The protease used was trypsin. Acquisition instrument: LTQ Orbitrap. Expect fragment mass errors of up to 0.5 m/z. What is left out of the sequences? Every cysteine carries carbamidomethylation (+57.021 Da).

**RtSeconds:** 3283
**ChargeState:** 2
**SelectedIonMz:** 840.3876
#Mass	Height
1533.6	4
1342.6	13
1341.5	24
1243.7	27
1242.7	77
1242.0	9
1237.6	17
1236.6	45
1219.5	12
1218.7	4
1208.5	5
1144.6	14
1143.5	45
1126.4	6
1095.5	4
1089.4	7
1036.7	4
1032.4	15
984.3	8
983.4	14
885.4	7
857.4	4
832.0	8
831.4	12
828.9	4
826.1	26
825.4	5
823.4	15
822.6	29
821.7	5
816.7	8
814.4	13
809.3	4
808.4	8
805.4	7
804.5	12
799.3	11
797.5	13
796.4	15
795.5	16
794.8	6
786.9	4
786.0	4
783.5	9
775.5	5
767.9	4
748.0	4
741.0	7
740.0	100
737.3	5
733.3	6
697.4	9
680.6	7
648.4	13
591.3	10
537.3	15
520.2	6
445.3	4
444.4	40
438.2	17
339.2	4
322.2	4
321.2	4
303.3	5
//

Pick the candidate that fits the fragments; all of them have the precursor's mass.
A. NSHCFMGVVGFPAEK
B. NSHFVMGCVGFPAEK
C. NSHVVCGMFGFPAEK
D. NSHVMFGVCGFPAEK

Answer C: NSHVVCGMFGFPAEK.

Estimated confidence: firm, 99%
Ions assigned:
| m/z | ion |
|---|---|
| 321.2 | b3-18 |
| 339.2 | b3 |
| 438.2 | b4 |
| 444.4 | y4 |
| 445.3 | y4+i |
| 520.2 | b5-17 |
| 537.3 | b5 |
| 591.3 | y5 |
| 648.4 | y6 |
| 697.4 | b6 |
| 737.3 | b7-17 |
| 740.0 | y13(2+) |
| 783.5 | y14(2+) |
| 795.5 | y7 |
| 831.4 | prec-18(2+) |
| 857.4 | a8 |
| 885.4 | b8 |
| 983.4 | y9 |
| 984.3 | y9+i |
| 1032.4 | b9 |
| 1089.4 | b10 |
| 1126.4 | y10-17 |
| 1143.5 | y10 |
| 1144.6 | y10+i |
| 1208.5 | a11 |
| 1218.7 | b11-18 |
| 1219.5 | b11-17 |
| 1236.6 | b11 |
| 1237.6 | b11+i |
| 1242.7 | y11 |
| 1243.7 | y11+i |
| 1341.5 | y12 |
| 1342.6 | y12+i |
| 1533.6 | b14 |